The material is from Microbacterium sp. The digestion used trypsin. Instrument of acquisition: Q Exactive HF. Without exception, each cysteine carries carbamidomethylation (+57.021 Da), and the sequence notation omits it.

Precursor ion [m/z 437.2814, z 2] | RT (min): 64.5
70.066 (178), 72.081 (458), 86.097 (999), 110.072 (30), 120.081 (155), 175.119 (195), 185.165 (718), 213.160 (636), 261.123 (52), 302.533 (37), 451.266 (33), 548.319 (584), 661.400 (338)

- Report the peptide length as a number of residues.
  A total of 7 residues.

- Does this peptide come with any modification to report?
  No, nothing to report.

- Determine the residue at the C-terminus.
  Residue: arginine (R).

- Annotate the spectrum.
  y1 (175.119); y3 (451.266); y4 (548.319); y5 (661.400); b2 (213.160); a2 (185.165); internal-PY (261.123); P immonium (70.066); V immonium (72.081); L/I immonium (86.097)

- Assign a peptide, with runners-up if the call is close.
  VLLPYLR, 95%